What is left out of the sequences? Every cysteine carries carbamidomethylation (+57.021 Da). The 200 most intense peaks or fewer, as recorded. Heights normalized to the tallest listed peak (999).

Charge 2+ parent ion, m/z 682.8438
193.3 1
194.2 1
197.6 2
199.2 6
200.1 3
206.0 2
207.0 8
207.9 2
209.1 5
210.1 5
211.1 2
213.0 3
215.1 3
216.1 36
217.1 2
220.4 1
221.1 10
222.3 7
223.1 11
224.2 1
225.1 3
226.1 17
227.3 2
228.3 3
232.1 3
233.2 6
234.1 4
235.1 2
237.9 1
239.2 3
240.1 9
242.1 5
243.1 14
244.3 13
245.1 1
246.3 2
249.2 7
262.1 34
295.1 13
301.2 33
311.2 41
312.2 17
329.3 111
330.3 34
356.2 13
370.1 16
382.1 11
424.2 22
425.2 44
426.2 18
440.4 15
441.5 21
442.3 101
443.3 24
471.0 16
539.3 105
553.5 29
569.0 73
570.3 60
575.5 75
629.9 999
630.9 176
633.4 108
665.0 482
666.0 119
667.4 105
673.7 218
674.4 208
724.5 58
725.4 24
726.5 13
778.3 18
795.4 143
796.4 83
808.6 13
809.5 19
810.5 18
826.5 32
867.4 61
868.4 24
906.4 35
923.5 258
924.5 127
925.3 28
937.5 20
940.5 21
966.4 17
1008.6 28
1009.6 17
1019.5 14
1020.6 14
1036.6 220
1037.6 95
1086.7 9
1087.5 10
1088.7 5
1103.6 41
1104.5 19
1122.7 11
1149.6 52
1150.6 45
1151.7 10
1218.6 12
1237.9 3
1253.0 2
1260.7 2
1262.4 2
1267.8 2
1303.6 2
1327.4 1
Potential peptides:
1. NTLLQQQNYS(fo)K (0.90)
Modified residues: formylation on S10
Monoisotopic mass: 1363.6732 Da
Explained intensity: 42%
Bonds covered: 8 of 10
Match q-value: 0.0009
Source protein: SWI/SNF chromatin-remodeling complex subunit SWI1 (SWI1, P09547)
Position in protein: 1221-1231
Protein's organism: Saccharomyces cerevisiae
Matched peaks:
923.5,y7
1036.6,y8
673.7,precursor-H2O++
795.4,y6
924.5,y7 M+1
329.3,b3
539.3,y4
667.4,y5
442.3,b4
1037.6,y8 M+1
796.4,y6 M+1
575.5,y9++
570.3,b5
1149.6,y9
1150.6,y9 M+1
311.2,b3-H2O
1103.6,b9
216.1,b2
906.4,y7-NH3
262.1,y2
301.2,a3
826.5,b7
553.5,b5-NH3
443.3,b4 M+1
424.2,b4-H2O
940.5,b8
1104.5,b9 M+1

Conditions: The specimen is from Saccharomyces cerevisiae. Experimental condition: material: Snf2-GFP affinity purification; extract: GFP nanobody pull-down, in-gel trypsin digest. Enzymatic digestion was performed using trypsin. Spectrometer: Orbitrap Fusion. The fragment scans are low resolution (about ±0.5 m/z).